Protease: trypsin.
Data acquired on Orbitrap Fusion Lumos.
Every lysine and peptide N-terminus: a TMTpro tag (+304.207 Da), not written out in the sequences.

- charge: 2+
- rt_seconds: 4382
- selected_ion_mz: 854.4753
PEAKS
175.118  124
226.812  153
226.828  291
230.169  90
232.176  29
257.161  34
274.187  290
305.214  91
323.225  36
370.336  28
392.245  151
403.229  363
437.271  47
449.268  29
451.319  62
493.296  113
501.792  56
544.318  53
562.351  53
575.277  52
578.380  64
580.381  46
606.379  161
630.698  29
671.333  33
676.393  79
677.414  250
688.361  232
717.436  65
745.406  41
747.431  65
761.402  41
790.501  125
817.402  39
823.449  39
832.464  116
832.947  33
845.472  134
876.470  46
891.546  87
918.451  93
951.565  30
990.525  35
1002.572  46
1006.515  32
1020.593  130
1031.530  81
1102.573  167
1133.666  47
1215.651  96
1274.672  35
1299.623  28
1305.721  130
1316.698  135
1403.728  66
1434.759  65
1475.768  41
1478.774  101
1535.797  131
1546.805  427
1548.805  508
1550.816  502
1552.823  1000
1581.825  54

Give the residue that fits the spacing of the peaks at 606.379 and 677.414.
That is a gap of 71.035, so it matches alanine (A) (residue mass 71.037).

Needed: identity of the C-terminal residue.
That is arginine (R).

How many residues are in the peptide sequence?
Length: 13 residues.

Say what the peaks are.
| m/z | ion |
|---|---|
| 175.118 | y1 +R |
| 274.187 | y2 +V |
| 403.229 | y3 +E |
| 575.277 | y5 +GD |
| 688.361 | y6 +L |
| 817.402 | y7 +E |
| 918.451 | y8 +T |
| 1031.530 | y9 +L |
| 1102.573 | y10 +A |
| 1215.651 | y11 +I |
| 1316.698 | y12 +T |
| 392.245 | b1 +S |
| 493.296 | b2 +T |
| 606.379 | b3 +I |
| 677.414 | b4 +A |
| 790.501 | b5 +L |
| 891.546 | b6 +T |
| 1020.593 | b7 +E |
| 1133.666 | b8 +L |
| 1305.721 | b10 +GD |
| 1434.759 | b11 +E |
| 257.161 | y2-17 |
| 671.333 | y6-17 |
| 1002.572 | b7-18 |
| 578.380 | a3 |
| 845.472 | p-18^2+ |
| 305.214 | cleaved tag |

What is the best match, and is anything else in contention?
STIALTELGDEVR 0.99

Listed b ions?
b1, b2, b3, b4, b5, b6, b7, b8, b10 and b11.

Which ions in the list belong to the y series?
y1, y2, y3, y5, y6, y7, y8, y9, y10, y11 and y12.

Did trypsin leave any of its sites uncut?
Missed cleavages: none.

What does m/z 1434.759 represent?
The identity of the m/z 1434.759 peak is b11: the first 11 residues (STIALTELGDE), charge 1+.